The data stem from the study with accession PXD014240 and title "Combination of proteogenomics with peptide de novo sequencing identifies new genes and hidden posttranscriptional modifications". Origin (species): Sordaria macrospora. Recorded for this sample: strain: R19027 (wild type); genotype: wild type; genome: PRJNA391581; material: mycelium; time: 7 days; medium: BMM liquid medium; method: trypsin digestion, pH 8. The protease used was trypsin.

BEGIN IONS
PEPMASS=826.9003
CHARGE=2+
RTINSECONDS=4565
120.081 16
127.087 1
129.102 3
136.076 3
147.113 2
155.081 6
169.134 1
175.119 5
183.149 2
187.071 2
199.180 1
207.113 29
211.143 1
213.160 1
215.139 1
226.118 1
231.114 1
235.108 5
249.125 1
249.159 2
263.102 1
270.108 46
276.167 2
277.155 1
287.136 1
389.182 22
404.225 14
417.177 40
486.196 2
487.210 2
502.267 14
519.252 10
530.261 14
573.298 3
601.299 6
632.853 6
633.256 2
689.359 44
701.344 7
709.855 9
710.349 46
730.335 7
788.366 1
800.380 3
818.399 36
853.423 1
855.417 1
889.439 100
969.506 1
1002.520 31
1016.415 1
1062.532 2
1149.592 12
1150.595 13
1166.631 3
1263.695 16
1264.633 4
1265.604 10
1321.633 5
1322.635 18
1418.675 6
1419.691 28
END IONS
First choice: SFPGDFIAEGLDQTR (confidence 0.99)
Mods: none
Theoretical neutral mass: 1651.7842 Da
Precursor error: +1.1 ppm
Share of listed intensity explained: 71%
Bonds covered: 12 of 14
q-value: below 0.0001
Source protein: Isoleucine--tRNA ligase, cytoplasmic (SMACR_07812, A0A8S8ZH26)
Residues: 549-563
Protein's organism: Sordaria macrospora
Neutral mass: 1651.786 Da
Fragment assignments:
- 120.081: Imm-F
- 127.087: internal PG-28
- 155.081: internal PG
- 175.119: y1
- 187.071: internal EG
- 207.113: a2
- 235.108: b2
- 263.102: internal DF
- 270.108: internal PGD
- 276.167: y2
- 389.182: b4
- 404.225: y3
- 417.177: internal FPGD
- 486.196: b5-18
- 519.252: y4
- 530.261: internal PGDFI
- 601.299: internal PGDFIA
- 689.359: y6
- 701.344: y13-17(2+)
- 709.855: y13(2+)
- 818.399: y7
- 889.439: y8
- 1002.520: y9
- 1149.592: y10
- 1150.595: y10 isotope
- 1321.633: y12